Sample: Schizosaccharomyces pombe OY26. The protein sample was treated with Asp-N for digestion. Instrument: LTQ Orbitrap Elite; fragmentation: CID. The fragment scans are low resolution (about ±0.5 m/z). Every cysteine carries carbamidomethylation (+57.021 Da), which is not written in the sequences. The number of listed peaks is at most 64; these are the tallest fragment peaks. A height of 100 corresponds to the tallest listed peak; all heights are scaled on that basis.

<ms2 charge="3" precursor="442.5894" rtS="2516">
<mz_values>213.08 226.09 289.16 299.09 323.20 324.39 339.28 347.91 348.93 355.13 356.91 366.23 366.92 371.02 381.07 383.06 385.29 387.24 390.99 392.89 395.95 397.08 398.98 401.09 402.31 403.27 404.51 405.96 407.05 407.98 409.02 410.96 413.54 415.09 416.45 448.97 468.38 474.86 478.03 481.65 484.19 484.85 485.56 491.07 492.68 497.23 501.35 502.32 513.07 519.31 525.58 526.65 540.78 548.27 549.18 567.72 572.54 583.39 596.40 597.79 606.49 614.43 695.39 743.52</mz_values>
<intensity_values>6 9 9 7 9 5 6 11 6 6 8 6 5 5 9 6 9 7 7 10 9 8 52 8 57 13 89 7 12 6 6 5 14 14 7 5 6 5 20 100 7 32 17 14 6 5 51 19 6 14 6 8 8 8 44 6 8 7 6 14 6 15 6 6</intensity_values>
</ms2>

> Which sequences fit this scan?
1) DNKPKEIVLRN (99%)

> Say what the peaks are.
y2 289.16 | y3 402.31 | y4 501.35 | y5 614.43 | y6 743.52 | y8^2+ 484.85 | y9^2+ 549.18 | b5 583.39 | b7^2+ 413.54 | b9^2+ 519.31 | b10^3+ 398.98 | y3-17 385.29 | b2-17 213.08 | b6-18^2+ 347.91 | y10^3+ or b7-18^2+ 404.51 | y3 iso1 403.27 | y4 iso1 502.32

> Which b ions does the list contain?
b5, b7, b9 and b10.

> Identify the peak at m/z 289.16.
m/z 289.16 is labelled y2, which refers to the last 2 residues (RN), charge 1+.

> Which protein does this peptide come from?
Endoplasmic reticulum transmembrane helix translocase (cta4, O14072), residues 1201 to 1211.

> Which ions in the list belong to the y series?
y2, y3, y4, y5, y6, y8 and y9.